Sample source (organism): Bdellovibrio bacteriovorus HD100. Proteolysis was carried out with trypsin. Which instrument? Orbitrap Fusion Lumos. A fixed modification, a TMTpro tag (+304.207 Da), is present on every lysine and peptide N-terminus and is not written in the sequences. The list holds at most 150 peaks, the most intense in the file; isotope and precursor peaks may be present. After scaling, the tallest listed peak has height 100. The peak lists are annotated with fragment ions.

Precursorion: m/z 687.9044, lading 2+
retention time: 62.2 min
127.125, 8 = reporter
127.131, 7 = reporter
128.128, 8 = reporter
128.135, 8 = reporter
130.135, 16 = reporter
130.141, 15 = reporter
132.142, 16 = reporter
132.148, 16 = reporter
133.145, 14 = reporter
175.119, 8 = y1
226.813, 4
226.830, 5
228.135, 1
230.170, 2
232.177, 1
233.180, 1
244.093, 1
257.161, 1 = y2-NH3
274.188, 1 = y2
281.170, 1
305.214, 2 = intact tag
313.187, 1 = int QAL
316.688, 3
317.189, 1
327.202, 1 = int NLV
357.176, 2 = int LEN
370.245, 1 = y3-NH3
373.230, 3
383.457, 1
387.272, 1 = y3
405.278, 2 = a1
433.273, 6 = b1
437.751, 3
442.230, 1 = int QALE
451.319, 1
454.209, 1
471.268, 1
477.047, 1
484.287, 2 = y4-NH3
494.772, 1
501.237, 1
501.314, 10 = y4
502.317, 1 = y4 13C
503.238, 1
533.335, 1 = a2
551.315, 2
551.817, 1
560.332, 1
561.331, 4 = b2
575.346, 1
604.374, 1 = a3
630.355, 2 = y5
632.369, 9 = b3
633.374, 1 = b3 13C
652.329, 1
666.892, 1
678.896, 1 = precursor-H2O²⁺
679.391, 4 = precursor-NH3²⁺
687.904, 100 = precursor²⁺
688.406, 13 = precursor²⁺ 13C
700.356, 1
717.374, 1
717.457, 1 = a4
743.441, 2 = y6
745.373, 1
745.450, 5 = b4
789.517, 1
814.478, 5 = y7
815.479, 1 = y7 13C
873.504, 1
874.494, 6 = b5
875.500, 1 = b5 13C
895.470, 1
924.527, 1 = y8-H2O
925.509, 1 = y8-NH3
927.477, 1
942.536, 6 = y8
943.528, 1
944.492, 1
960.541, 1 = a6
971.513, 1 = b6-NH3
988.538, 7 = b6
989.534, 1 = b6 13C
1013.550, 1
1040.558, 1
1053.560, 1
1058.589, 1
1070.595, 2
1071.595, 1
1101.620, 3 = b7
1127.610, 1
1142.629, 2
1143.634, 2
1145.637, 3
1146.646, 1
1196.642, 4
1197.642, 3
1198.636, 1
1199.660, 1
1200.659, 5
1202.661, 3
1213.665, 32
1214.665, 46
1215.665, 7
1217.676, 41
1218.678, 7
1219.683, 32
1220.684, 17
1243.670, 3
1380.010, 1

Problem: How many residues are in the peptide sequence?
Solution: Residue count: 9.

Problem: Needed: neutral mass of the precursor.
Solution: M = (m/z − 1.00728) × 2 = 1373.794 Da.

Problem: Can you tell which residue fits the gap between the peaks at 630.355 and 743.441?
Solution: The observed gap, 113.086, agrees with the residue mass of leucine or isoleucine (L/I), 113.084.

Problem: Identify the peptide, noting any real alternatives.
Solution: QQALENLVR (0.99)